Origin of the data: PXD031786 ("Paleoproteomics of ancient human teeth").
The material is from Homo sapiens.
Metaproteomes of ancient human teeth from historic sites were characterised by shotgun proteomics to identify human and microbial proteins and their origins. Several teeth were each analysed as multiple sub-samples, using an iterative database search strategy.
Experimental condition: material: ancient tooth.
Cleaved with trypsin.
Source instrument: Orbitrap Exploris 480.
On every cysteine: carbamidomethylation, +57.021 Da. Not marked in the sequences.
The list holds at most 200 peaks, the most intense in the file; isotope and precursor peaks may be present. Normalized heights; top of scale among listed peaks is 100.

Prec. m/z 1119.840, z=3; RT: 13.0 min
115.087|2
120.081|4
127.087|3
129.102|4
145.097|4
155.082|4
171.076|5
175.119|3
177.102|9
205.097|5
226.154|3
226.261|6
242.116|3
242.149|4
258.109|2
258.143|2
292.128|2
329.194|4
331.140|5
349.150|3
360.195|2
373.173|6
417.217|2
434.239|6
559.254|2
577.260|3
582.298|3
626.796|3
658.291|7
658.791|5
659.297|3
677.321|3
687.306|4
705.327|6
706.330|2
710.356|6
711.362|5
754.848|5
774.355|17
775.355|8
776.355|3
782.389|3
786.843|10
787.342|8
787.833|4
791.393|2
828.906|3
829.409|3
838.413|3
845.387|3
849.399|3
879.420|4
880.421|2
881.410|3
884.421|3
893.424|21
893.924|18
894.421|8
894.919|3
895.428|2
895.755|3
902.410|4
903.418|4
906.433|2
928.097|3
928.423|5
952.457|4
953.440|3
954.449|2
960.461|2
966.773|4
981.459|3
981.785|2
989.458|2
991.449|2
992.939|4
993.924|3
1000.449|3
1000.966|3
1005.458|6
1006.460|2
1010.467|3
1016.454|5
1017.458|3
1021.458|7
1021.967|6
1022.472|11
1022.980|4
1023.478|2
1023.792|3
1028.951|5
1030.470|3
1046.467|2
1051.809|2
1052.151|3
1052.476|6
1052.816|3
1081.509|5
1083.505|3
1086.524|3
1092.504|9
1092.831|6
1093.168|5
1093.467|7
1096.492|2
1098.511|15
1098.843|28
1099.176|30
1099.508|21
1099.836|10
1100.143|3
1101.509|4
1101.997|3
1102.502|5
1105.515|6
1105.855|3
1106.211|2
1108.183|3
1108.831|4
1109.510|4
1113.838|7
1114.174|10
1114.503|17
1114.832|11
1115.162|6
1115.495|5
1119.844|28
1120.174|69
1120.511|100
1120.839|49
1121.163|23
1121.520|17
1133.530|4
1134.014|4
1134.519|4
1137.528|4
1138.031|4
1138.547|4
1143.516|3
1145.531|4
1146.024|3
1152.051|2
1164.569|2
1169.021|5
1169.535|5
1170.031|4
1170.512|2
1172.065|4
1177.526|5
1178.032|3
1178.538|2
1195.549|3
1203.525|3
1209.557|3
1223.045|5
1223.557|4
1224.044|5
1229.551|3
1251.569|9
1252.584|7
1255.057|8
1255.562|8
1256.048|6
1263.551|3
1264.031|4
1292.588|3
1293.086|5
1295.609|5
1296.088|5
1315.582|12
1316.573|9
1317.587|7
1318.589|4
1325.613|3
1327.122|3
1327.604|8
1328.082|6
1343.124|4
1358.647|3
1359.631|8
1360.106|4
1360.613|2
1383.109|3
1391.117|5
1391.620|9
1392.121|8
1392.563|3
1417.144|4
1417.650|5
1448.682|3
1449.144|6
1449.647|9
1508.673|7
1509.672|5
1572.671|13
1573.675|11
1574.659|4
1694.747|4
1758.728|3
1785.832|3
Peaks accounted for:
mz,ion
1120.511,parent^3 2nd isotope
1120.174,parent^3 isotope
1120.839,parent^3 3rd isotope
1119.844,parent^3
893.424,b20^2
893.924,b20^2 isotope
774.355,y7
1114.503,parent-H2O^3 2nd isotope
1098.511,b25-NH3^2
1572.671,y16
1315.582,y13
1114.832,parent-H2O^3 3rd isotope
1573.675,y16 isotope
1114.174,parent-H2O^3 isotope
786.843,y16^2
1251.569,y13-CH4SO
1391.620,y30^2 isotope
177.102,a2
894.421,b20^2 2nd isotope
775.355,y7 isotope
1392.121,y30^2 2nd isotope
787.342,y16^2 isotope
1252.584,y13-CH4SO isotope
658.291,y13^2
1508.673,y16-CH4SO
1113.838,parent-H2O^3
710.356,y7-CH4SO
705.327,b8
1005.458,b11
373.173,internal SGLD
1509.672,y16-CH4SO isotope
1028.951,y21^2
1081.509,y11-CH4SO
1391.117,y30^2
1293.086,b29^2 isotope
1016.454,y10
711.362,y7-CH4SO isotope
658.791,y13^2 isotope
205.097,b2
331.140,b4-H2O
902.410,y9
329.194,y3
903.418,y9 isotope
1133.530,b13
687.306,b8-H2O
952.457,y10-CH4SO
120.081,immonium F
1694.747,y18-CH4SO
1327.122,y28^2
1292.588,b29^2
1358.647,b16
838.413,y9-CH4SO
659.297,y13^2 2nd isotope
349.150,b4
829.409,b19^2 isotope
1000.449,y20^2
776.355,y7 2nd isotope
1758.728,y18
1052.151,y34^3 isotope
884.421,b20-H2O^2
845.387,y8
175.119,y1
677.321,a8
577.260,b6
1785.832,b20
894.919,b20^2 3rd isotope
828.906,b19^2
1017.458,y10 isotope
242.116,internal AGP(ox)
991.449,y20-H2O^2
292.128,b3
791.393,b18-H2O^2
417.217,b9^2
258.109,internal P(ox)GS
1051.809,y34^3
1006.460,b11 isotope
258.143,internal SGL
706.330,b8 isotope
559.254,b6-H2O
Hits: {"GFSGLDGAKGDAGPAGP(ox)KGEP(ox)GSP(ox)GENGAP(ox)GQM(ox)GPR": "35%"}